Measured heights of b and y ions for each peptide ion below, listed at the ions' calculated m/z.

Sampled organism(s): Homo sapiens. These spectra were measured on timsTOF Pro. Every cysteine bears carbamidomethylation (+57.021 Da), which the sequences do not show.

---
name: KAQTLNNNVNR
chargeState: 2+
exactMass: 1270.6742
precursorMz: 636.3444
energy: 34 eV
ions:
  328.198: 710  # b3
  388.230: 841  # y3
  616.316: 657  # y5
  730.359: 683  # y6
  843.443: 999  # y7
  884.458: 666  # b8
  944.491: 280  # y8
  1072.549: 692  # y9
  1143.587: 430  # y10

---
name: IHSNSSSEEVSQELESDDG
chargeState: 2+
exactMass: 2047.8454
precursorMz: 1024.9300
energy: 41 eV
ions:
  522.168: 694  # y5
  539.257: 284  # b5
  626.289: 505  # b6
  635.252: 957  # y6
  764.294: 715  # y7
  971.406: 904  # b9
  979.385: 999  # y9
  1070.475: 410  # b10
  1207.496: 273  # y11
  1414.608: 189  # b13

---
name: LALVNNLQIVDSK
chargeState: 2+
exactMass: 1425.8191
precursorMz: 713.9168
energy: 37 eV
ions:
  234.145: 439  # y2
  298.213: 338  # b3
  349.172: 502  # y3
  397.281: 999  # b4
  448.240: 270  # y4
  511.324: 439  # b5
  561.324: 700  # y5
  689.383: 294  # y6
  738.451: 343  # b7
  802.467: 517  # y7
  866.509: 333  # b8
  916.510: 700  # y8
  1030.553: 888  # y9
  1129.621: 294  # y10
  1242.705: 208  # y11

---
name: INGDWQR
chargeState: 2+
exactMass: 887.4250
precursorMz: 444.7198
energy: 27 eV
ions:
  228.134: 359  # b2
  285.156: 253  # b3
  400.183: 253  # b4
  489.257: 120  # y3
  586.262: 350  # b5
  604.284: 213  # y4
  661.305: 202  # y5
  714.321: 330  # b6
  775.348: 999  # y6

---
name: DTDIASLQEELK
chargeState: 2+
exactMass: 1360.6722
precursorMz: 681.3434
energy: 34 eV
ions:
  332.109: 938  # b3
  516.230: 331  # b5
  518.282: 368  # y4
  646.341: 270  # y5
  759.425: 447  # y6
  846.457: 699  # y7
  917.494: 760  # y8
  1030.578: 233  # y9
  1145.605: 999  # y10

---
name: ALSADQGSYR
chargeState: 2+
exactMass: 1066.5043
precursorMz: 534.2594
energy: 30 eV
ions:
  272.160: 161  # b3
  338.182: 281  # y2
  343.198: 177  # b4
  425.214: 106  # y3
  458.225: 207  # b5
  482.236: 340  # y4
  610.294: 292  # y5
  725.321: 148  # y6
  796.358: 429  # y7
  883.390: 999  # y8
  893.400: 17  # b9
  996.474: 118  # y9

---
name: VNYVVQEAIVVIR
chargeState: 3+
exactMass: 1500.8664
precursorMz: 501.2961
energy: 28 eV
ions:
  377.182: 453  # b3
  387.271: 679  # y3
  476.250: 482  # b4
  486.340: 859  # y4
  563.353: 593  # y10++
  575.319: 999  # b5
  599.424: 633  # y5
  670.461: 598  # y6
  703.377: 575  # b6
  799.504: 401  # y7
  832.420: 354  # b7
  927.562: 453  # y8
  1026.631: 238  # y9

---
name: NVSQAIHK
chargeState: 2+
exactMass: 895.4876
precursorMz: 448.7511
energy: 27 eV
ions:
  214.119: 844  # b2
  284.172: 780  # y2
  397.256: 561  # y3
  468.293: 999  # y4
  500.246: 658  # b5
  683.383: 909  # y6
  750.389: 271  # b7
  782.452: 593  # y7